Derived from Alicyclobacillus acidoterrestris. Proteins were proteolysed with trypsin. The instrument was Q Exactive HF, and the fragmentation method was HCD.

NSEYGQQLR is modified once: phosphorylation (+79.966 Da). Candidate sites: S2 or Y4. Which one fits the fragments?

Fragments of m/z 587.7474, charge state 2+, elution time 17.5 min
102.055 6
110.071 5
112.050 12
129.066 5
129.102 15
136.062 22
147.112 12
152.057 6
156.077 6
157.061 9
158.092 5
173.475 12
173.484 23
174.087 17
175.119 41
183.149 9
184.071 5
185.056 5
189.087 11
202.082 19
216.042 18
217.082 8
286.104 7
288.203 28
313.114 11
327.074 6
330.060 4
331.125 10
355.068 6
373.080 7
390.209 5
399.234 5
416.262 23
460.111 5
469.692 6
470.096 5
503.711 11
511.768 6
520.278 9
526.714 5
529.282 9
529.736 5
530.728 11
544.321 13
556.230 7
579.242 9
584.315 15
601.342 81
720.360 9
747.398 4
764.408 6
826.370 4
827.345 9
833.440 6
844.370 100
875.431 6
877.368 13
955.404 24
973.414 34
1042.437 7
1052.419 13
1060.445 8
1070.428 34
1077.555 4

Answer: Y4 (NSEY(ph)GQQLR). A modification at Y4 accounts for b2 at 202.082, y6 at 844.370 and y7 at 973.414, whereas one at S2 does not.

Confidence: confident, 99%
What each peak is: 102.055 -> E immonium; 158.092 -> y1-NH3; 174.087 -> a2; 175.119 -> y1; 184.071 -> b2-H2O; 185.056 -> b2-NH3; 189.087 -> int. SE-CO; 202.082 -> b2; 216.042 -> Y(ph) immonium; 217.082 -> int. SE; 288.203 -> y2; 313.114 -> b3-H2O; 331.125 -> b3; 355.068 -> int. EY(ph)-H2O; 373.080 -> int. EY(ph); 399.234 -> y3-NH3; 416.262 -> y3; 460.111 -> int. SEY(ph); 530.728 -> y8++; 544.321 -> y4; 584.315 -> y5-NH3; 601.342 -> y5; 827.345 -> y6-NH3; 844.370 -> y6; 955.404 -> y7-H2O; 973.414 -> y7; 1042.437 -> y8-H2O; 1060.445 -> y8